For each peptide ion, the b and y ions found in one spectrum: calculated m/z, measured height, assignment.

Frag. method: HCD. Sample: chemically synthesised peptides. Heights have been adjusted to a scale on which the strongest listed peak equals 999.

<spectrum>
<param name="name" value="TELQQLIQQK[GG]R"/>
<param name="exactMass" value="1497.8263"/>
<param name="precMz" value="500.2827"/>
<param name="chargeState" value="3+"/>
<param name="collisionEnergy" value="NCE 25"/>
<mz_array>175.119 231.098 337.191 344.182 393.733 417.257 450.275 472.240 514.304 545.315 578.333 600.299 634.875 673.374 699.397 713.383 786.458 826.467 899.542 1027.601</mz_array>
<intensity_array>70 470 70 60 100 100 40 70 90 330 130 300 839 999 110 370 310 50 100 140</intensity_array>
<assignment>"y1" "b2" "y4^2" "b3" "y5^2" "y2" "y6^2" "b4" "y7^2" "y3" "y8^2" "b5" "y9^2" "y4" "y10^2" "b6" "y5" "b7" "y6" "y7"</assignment>
</spectrum>

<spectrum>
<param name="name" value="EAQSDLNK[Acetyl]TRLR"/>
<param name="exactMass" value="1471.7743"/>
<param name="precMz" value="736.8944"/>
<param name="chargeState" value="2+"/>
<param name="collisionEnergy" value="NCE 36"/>
<mz_array>175.119 201.087 288.203 329.146 415.254 471.796 529.309 531.205 545.352 572.825 636.855 672.373 829.500 942.584 1057.611 1144.643 1185.586 1298.670</mz_array>
<intensity_array>280 40 110 70 70 999 60 20 40 50 120 360 40 10 20 50 80 50</intensity_array>
<assignment>"y1" "b2" "y2" "b3" "y6^2" "y7^2" "y8^2" "b5" "y4" "y9^2" "y10^2" "y11^2" "y6" "y7" "y8" "y9" "b10" "b11"</assignment>
</spectrum>

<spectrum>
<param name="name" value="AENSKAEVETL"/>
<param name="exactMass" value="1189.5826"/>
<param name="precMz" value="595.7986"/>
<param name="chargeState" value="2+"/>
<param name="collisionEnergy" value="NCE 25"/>
<mz_array>132.102 201.087 233.150 315.130 362.192 365.672 402.162 415.206 461.261 479.727 530.257 601.294 661.340 730.337 789.435 829.405 876.467 958.448 990.510 1059.495</mz_array>
<intensity_array>290 300 999 60 90 10 50 40 40 210 480 60 10 300 30 440 60 989 280 260</intensity_array>
<assignment>"y1" "b2" "y2" "b3" "y3" "b7^2" "b4" "b8^2" "y4" "b9^2" "b5" "b6" "y6" "b7" "y7" "b8" "y8" "b9" "y9" "b10"</assignment>
</spectrum>

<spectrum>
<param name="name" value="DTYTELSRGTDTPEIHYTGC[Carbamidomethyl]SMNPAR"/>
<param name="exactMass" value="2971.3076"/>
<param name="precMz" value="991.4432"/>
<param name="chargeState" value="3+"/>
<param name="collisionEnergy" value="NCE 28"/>
<mz_array>175.119 343.209 647.277 670.802 675.324 703.819 783.850 816.867 835.355 867.390 892.376 908.921 966.453 990.453 993.424 1124.522 1125.505 1156.487 1239.549 1293.546 1315.560 1340.596 1566.692 1679.776</mz_array>
<intensity_array>144 175 463 51 41 247 82 196 82 330 433 433 82 175 999 82 82 834 505 350 51 175 350 278</intensity_array>
<assignment>"y1" "y3" "y11^2" "b12^2" "y6" "y12^2" "b14^2" "y14^2" "y7" "y15^2" "y8" "b16^2" "b8" "b17^2" "y9" "b10" "y20^2" "y10" "b11" "y11" "b23^2" "b12" "b14" "b15"</assignment>
</spectrum>

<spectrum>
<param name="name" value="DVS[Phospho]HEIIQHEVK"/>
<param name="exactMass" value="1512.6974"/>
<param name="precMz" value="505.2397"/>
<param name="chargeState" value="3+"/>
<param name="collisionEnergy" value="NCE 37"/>
<mz_array>147.113 215.103 246.181 256.645 320.674 375.224 377.216 382.101 433.758 498.280 512.283 566.809 640.341 648.203 753.425 761.287 866.509 874.371 995.552 1002.429</mz_array>
<intensity_array>829 110 649 240 30 350 60 20 20 40 999 60 410 370 290 180 170 30 110 30</intensity_array>
<assignment>"y1" "b2" "y2" "y4^2" "y5^2" "y3" "y6^2" "b3" "y7^2" "y8^2" "y4" "y9^2" "y5" "b5" "y6" "b6" "y7" "b7" "y8" "b8"</assignment>
</spectrum>

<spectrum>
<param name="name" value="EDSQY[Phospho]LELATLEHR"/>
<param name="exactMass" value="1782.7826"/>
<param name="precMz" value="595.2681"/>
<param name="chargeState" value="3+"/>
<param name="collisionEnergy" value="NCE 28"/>
<mz_array>175.119 277.656 312.178 328.180 363.698 420.240 441.220 541.304 554.305 655.352 662.818 726.389 770.364 839.473 945.324 968.516</mz_array>
<intensity_array>250 190 320 250 250 110 440 240 549 999 410 809 120 310 90 80</intensity_array>
<assignment>"y1" "y4^2" "y2" "y5^2" "y6^2" "y7^2" "y3" "y9^2" "y4" "y5" "y10^2" "y6" "y12^2" "y7" "b7" "y8"</assignment>
</spectrum>

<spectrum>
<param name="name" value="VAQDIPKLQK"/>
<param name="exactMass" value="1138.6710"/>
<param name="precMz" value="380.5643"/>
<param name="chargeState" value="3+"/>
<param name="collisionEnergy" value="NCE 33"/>
<mz_array>147.113 171.113 275.171 307.205 363.747 388.255 414.198 516.350 520.809 613.403 726.487 841.514</mz_array>
<intensity_array>210 90 120 130 10 230 20 110 30 999 150 190</intensity_array>
<assignment>"y1" "b2" "y2" "y5^2" "y6^2" "y3" "b4" "y4" "y9^2" "y5" "y6" "y7"</assignment>
</spectrum>

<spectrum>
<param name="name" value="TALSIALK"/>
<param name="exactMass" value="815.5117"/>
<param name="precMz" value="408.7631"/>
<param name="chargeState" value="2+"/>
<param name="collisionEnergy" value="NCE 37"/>
<mz_array>147.113 173.092 260.197 286.176 331.234 444.318 531.350 644.434 715.471</mz_array>
<intensity_array>705 999 764 29 793 206 411 206 59</intensity_array>
<assignment>"y1" "b2" "y2" "b3" "y3" "y4" "y5" "y6" "y7"</assignment>
</spectrum>

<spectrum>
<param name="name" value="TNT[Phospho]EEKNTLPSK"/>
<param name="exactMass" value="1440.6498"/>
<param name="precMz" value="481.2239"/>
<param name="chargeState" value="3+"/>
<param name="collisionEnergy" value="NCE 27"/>
<mz_array>147.113 166.102 216.098 234.145 331.198 394.237 444.282 458.759 499.695 523.280 545.329 655.197 659.372 670.808 998.383 1045.552</mz_array>
<intensity_array>170 30 220 140 999 50 180 80 80 50 170 50 140 210 50 30</intensity_array>
<assignment>"y1" "y3^2" "b2" "y2" "y3" "y7^2" "y4" "y8^2" "b8^2" "y9^2" "y5" "b5" "y6" "y11^2" "b8" "y9"</assignment>
</spectrum>

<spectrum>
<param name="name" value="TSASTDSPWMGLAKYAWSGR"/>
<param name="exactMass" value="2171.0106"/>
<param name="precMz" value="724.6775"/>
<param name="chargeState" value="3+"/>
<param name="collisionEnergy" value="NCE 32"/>
<mz_array>175.119 189.087 232.140 260.124 319.172 347.156 505.252 554.799 576.289 620.319 713.358 739.352 761.885 805.401 862.914 867.447 913.438 938.484 956.954 992.473 1035.989 1051.568 1108.590 1239.630 1425.710 1522.762</mz_array>
<intensity_array>120 480 20 80 150 80 190 80 270 150 150 430 999 739 470 330 430 390 749 420 120 90 589 250 80 80</intensity_array>
<assignment>"y1" "b2" "y2" "b3" "y3" "b4" "y4" "y10^2" "y5" "y11^2" "y12^2" "y6" "y13^2" "y14^2" "y15^2" "y7" "y16^2" "y8" "y17^2" "y18^2" "y19^2" "y9" "y10" "y11" "y12" "y13"</assignment>
</spectrum>